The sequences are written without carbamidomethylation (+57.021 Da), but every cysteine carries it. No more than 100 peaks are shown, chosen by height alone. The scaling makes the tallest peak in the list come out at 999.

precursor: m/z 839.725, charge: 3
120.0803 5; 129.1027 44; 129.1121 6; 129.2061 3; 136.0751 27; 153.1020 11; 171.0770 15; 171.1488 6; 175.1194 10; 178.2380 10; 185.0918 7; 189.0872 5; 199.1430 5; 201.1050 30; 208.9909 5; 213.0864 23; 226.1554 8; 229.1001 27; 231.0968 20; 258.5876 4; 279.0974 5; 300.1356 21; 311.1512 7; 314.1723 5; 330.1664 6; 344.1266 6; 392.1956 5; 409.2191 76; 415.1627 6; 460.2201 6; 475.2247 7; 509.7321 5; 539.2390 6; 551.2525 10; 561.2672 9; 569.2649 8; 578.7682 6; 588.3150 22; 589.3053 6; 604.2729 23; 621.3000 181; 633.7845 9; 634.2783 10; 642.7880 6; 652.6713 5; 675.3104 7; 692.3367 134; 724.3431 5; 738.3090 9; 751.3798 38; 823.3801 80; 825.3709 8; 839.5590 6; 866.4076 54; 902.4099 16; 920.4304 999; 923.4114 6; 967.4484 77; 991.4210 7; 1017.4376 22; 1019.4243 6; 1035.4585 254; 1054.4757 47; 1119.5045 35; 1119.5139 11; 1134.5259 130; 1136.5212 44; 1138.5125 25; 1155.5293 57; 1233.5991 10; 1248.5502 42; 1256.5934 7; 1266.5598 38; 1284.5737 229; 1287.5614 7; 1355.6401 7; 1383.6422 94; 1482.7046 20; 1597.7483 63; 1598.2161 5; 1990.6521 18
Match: KPASGFYDTSTEVVDPMAPDFSR
Confidence: 70%
Also possible: KPSAGFYDTSTEVVDPMAPDFSR, 20%
More than one sequence is compatible with the scan.
Measured neutral mass: 2516.153 Da
Explained peaks (best match):
ion	m/z
Imm-F	120.08
Imm-R	129.11
Imm-Y	136.08
internal TS-H2O	171.08
internal VV-CO	171.15
y1	175.12
internal DP-CO	185.09
internal TS	189.09
internal VV	199.14
internal PM-CO	201.11
internal DP	213.09
b2	226.16
internal PM	229.10
internal TE	231.10
internal YD	279.10
internal PMA	300.14
y5++	311.15
internal VVD	314.17
internal TEV	330.17
internal DPM	344.13
y3-NH3	392.20
y3	409.22
internal DPMA	415.16
internal PASGF	460.22
b9-H2O++	475.22
b11-H2O++	569.26
b6	588.32
y5-NH3	604.27
y5	621.30
b12-H2O++	633.78
b12-NH3++	634.28
b12++	642.79
y6-NH3	675.31
y6	692.34
b7	751.38
y7	823.38
b8	866.41
y8-H2O	902.41
y8	920.43
b9	967.45
y9-H2O	1017.44
y9	1035.46
b10	1054.48
b21-H2O++	1119.50
y10	1134.53
b11-NH3	1138.51
b11	1155.53
y11	1233.60
b12-H2O	1266.56
b12	1284.57
a13	1355.64
b13	1383.64
b14	1482.70
b15	1597.75

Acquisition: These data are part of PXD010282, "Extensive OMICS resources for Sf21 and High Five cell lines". Species in the dataset: Spodoptera frugiperda and Trichoplusia ni. Sample conditions: strain: High Five; material: cells; extract: tryptic peptides, high pH reversed-phase prefractionated; method: MaxQuant Andromeda peak list, HCD FTMS. Peptides were produced with trypsin as the protease. The peak lists were processed by MaxQuant, which moves fragments of known charge to their 1+ m/z.